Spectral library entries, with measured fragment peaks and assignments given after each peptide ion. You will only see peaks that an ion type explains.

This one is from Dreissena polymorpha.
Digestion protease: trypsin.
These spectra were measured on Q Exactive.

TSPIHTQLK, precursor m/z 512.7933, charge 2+
74.06 / 76 = a1, 84.04 / 195 = Imm-Q-17, 84.08 / 673 = Imm-K-17, 86.10 / 653 = Imm-L/I, 101.07 / 85 = Imm-Q, 110.07 / 370 = Imm-H, 129.10 / 999 = y1-18, 130.09 / 242 = y1-17, 147.11 / 290 = y1, 161.09 / 367 = a2,
189.09 / 186 = b2, 239.11 / 50 = HT internal, 268.13 / 58 = b3-18, 313.68 / 153 = y5(2+), 418.75 / 418 = y7(2+), 462.26 / 56 = y8(2+), 489.30 / 147 = y4, 608.35 / 50 = y5-18, 626.36 / 382 = y5, 690.39 / 68 = PIHTQL internal,
739.44 / 186 = y6, 836.49 / 245 = y7
Conf.: 99%

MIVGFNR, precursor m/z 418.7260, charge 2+
72.08 / 91 = Imm-V, 86.10 / 155 = Imm-L/I, 104.05 / 281 = Imm-M, 120.08 / 56 = Imm-F, 158.09 / 14 = y1-17, 175.12 / 99 = y1, 205.10 / 12 = GF internal, 217.14 / 999 = a2, 245.13 / 178 = b2, 272.13 / 81 = y2-17,
289.16 / 26 = y2, 436.23 / 42 = y3, 476.23 / 36 = y4-17, 493.25 / 348 = y4, 575.29 / 44 = y5-17, 592.32 / 687 = y5, 705.40 / 55 = y6
Conf.: 99%

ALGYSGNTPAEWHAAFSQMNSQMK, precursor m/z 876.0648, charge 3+
185.13 / 884 = b2, 193.10 / 839 = GY-28 internal, 216.10 / 321 = NT internal, 221.09 / 254 = GY internal, 242.15 / 877 = b3, 251.10 / 104 = YS internal, 259.10 / 136 = SGN internal, 278.15 / 375 = y2, 290.11 / 99 = GYS-18 internal, 298.14 / 166 = PAE internal,
308.12 / 285 = GYS internal, 324.14 / 105 = WH internal, 389.18 / 98 = y3-17, 484.22 / 92 = PAEW internal, 493.24 / 383 = y4, 607.29 / 120 = y5, 621.28 / 107 = PAEWH internal, 690.31 / 93 = y12(2+), 692.31 / 143 = PAEWHA internal, 738.33 / 352 = y6,
746.34 / 101 = b8-18, 931.91 / 565 = y16(2+), 936.41 / 117 = b18-17(2+), 953.41 / 529 = y8, 1100.50 / 521 = y9, 1102.48 / 151 = b21-17(2+), 1111.49 / 263 = y20(2+), 1171.52 / 908 = y10, 1221.54 / 141 = y22(2+), 1225.53 / 149 = y11-17,
1242.56 / 999 = y11, 1379.62 / 617 = y12, 1565.69 / 358 = y13, 1862.85 / 131 = y16
Conf.: 99%

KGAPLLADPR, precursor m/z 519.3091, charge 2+
84.08 / 324 = Imm-K-17, 86.10 / 183 = Imm-L/I, 101.11 / 30 = a1, 112.09 / 32 = Imm-R-17, 158.09 / 39 = y1-17, 169.10 / 14 = b2-17, 175.12 / 230 = y1, 186.12 / 12 = b2, 226.12 / 10 = GAP internal, 239.15 / 13 = b3-18,
240.14 / 28 = b3-17, 254.16 / 22 = y2-18, 255.14 / 53 = y2-17, 257.16 / 38 = b3, 272.17 / 999 = y2, 282.18 / 12 = b6-17(2+), 324.23 / 27 = PLL internal, 339.20 / 21 = GAPL internal, 467.30 / 11 = b5, 510.29 / 93 = PLLAD internal,
571.32 / 11 = y5, 580.38 / 27 = b6, 766.45 / 175 = b8, 781.45 / 32 = y7
Conf.: 99%

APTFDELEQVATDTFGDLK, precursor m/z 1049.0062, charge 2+
147.11 / 352 = y1, 169.10 / 327 = b2, 171.11 / 195 = VA internal, 181.10 / 119 = PT-18 internal, 199.11 / 174 = PT internal, 201.12 / 262 = DL-28 internal, 215.14 / 340 = EL-28 internal, 225.12 / 127 = EL-18 internal, 229.12 / 95 = DL internal, 243.13 / 126 = EL internal,
249.12 / 100 = TF internal, 252.13 / 310 = b3-18, 260.20 / 685 = y2, 270.14 / 346 = b3, 320.13 / 109 = FGD internal, 375.22 / 155 = y3, 432.25 / 367 = y4, 461.20 / 590 = PTFD internal, 532.24 / 135 = b5, 579.32 / 183 = y5,
590.25 / 193 = PTFDE internal, 661.29 / 345 = b6, 680.36 / 759 = y6, 703.33 / 111 = PTFDEL internal, 774.38 / 116 = b7, 795.39 / 186 = y7, 896.44 / 596 = y8, 903.42 / 147 = b8, 949.45 / 117 = y9-18, 967.47 / 999 = y9,
1031.47 / 174 = b9, 1040.51 / 144 = prec-17(2+), 1066.55 / 636 = y10, 1177.58 / 370 = y11-17, 1194.61 / 334 = y11, 1323.64 / 487 = y12, 1436.73 / 366 = y13, 1565.78 / 170 = y14
Conf.: 99%